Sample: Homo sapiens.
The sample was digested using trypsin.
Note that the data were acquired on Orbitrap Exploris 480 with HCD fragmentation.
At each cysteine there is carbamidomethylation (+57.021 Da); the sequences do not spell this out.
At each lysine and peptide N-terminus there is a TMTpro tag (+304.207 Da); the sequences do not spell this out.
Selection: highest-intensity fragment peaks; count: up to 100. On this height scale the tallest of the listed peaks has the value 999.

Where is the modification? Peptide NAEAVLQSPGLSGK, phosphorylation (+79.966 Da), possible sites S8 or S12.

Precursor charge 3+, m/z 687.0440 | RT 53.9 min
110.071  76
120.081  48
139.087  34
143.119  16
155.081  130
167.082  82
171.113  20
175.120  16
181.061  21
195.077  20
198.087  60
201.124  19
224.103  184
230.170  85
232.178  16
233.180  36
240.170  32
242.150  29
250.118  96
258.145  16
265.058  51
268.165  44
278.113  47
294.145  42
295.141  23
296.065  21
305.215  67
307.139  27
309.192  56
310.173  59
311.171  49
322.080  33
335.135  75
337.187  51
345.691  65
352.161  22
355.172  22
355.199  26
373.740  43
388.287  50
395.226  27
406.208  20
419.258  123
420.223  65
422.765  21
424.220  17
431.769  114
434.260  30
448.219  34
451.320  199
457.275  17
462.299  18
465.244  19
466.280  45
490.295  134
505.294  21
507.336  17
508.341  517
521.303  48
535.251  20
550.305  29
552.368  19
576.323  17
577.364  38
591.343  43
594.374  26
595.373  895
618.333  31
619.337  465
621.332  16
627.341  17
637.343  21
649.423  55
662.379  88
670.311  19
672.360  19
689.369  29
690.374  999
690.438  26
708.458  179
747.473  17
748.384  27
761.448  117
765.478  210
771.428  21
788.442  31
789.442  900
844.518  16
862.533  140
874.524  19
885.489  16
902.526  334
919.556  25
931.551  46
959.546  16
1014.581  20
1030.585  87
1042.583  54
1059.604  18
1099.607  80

Ion(s) y3 at 595.373, y4 at 708.458 and y5 at 765.478: match for S8, no match for S12. Modified at S8: NAEAVLQS[Phospho]PGLSGK.

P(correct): 99%
Peak assignments:
ion	m/z
y1	451.320
y2	508.341
y3	595.373
y4	708.458
y5	765.478
y6	862.533
y6^2	431.769
b1	419.258
b2	490.295
b3	619.337
b4	690.374
b5	789.442
b6	902.526
b7	1030.585
y3-18	577.364
y5-18	747.473
y6-18	844.518
y6-18^2	422.765
y7-98	931.551
y7-98^2	466.280
y8-98	1059.604
b4-18	672.360
b5-18	771.428
b8-98	1099.607
a2	462.299
a3	591.343
a4	662.379
a5	761.448
int AV-28	143.119
int PG	155.081
int AV	171.113
int LS	201.124
int LQ	242.150
int GLS	258.145
int S[Phospho]P	265.058
int PGL	268.165
int QS[Phospho]	296.065
int S[Phospho]PG	322.080
int PGLS	355.199
whole tag	305.215